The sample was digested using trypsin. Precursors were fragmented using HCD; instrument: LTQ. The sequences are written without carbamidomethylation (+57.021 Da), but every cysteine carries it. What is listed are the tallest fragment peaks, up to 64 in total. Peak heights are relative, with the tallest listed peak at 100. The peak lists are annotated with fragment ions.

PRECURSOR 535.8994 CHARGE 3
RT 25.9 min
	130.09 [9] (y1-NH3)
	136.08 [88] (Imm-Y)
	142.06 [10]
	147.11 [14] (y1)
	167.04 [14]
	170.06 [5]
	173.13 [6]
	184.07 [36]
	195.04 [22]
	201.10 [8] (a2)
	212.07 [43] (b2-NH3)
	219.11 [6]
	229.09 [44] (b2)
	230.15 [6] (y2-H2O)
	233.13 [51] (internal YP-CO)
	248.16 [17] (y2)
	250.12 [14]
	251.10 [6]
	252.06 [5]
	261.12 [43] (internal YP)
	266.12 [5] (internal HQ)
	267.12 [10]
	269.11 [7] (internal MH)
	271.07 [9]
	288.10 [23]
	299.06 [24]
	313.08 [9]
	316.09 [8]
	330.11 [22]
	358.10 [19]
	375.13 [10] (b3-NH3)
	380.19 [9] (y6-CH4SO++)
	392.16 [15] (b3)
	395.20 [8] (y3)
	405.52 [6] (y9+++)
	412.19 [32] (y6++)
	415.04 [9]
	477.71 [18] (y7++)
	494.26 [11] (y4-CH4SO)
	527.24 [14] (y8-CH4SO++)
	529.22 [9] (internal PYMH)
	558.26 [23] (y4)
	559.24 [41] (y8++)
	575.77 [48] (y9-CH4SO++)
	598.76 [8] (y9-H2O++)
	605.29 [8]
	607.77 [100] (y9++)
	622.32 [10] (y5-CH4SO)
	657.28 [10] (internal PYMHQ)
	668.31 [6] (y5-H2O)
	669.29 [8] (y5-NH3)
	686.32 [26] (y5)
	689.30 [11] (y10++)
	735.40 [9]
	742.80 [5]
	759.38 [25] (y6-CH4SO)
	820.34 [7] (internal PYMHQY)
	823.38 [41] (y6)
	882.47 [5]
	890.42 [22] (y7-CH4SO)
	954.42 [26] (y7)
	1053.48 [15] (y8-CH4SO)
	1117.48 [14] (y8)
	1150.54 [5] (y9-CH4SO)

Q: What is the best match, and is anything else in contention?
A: NNYPYMHQYM[Oxidation]TK (almost certain)